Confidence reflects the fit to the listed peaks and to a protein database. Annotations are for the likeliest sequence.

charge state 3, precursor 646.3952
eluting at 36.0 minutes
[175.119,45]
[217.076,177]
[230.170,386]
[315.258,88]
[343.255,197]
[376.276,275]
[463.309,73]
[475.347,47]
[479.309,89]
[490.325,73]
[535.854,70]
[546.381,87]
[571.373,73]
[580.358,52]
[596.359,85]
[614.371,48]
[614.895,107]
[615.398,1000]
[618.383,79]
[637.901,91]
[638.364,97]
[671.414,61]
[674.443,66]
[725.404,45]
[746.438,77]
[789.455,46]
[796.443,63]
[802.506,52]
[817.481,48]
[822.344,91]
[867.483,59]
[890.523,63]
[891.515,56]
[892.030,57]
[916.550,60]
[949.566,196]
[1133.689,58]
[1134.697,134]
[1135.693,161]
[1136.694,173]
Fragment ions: 376.28 = y1 +K[TMT6plex]; 596.36 = y3 +GY; 725.40 = y4 +E; 796.44 = y5 +A; 867.48 = y6 +A; 479.31 = b4(2+); 535.85 = b5(2+) +L; 571.37 = b6(2+) +A; 671.41 = b8(2+) +AE; 230.17 = cleaved tag
Sequences that fit:
* [TMT6plex]-K[TMT6plex]LQELAAEGYK[TMT6plex] (prob. 0.98)
Calculated monoisotopic mass: 1936.1602 Da
Intensity explained: 25%
Bonds covered: 6 of 10
Looks chimeric with: [TMT6plex]-IFQQAVK[TMT6plex], 2+, precursor 646.41. Ions: 475.35 = y2; 490.33 = b2; 546.38 = y3; 618.38 = b3; 674.44 = y4; 746.44 = b4; 802.51 = y5; 817.48 = b5; 916.55 = b6; 949.57 = y6

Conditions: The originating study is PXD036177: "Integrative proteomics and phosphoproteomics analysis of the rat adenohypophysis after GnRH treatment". Sample organism: Rattus norvegicus. The sample: material: adenohypophysis; multiplexed conditions: negative control and GnRH (gonadorelin) treated. Digested with trypsin. Instrument and fragmentation method: Q Exactive HF, HCD.